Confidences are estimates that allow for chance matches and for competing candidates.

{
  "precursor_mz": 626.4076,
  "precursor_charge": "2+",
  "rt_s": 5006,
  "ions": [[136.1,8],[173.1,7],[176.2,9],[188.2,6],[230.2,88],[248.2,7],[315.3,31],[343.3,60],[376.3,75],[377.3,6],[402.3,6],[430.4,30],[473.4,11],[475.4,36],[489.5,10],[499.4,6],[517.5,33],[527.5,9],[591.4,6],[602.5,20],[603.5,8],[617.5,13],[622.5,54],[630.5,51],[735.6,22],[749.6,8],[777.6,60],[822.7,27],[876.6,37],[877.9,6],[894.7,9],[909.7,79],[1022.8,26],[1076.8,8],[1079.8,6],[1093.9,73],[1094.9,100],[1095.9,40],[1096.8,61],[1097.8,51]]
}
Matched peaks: y1 (376.3), y2 (475.4), y3 (622.5), y4 (735.6), y5 (822.7), y6 (909.7), b1 (343.3), b2 (430.4), b3 (517.5), b4 (630.5), b5 (777.6), b6 (876.6), b3-H2O (499.4), a1 (315.3), a2 (402.3), a3 (489.5), a4 (602.5), a5 (749.6), prec-H2O++ (617.5), y1 iso1 (377.3)
Proposed peptides: {"(+229.16)-LSSLFVK(+229.16)": "95%"}
Elemental formula: C54[13C]8H104N10[15N]2O14
Precursor error: +0.2 ppm
Protein: Stalled ribosome sensor GCN1 (GCN1, Q92616)
Precursor neutral mass: 1250.801 Da

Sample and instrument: The biological material was derived from Homo sapiens. The proteins had been digested by trypsin. Fragmentation by HCD; spectra measured on Orbitrap Fusion. MS2 resolution: low (0.5 m/z tolerance).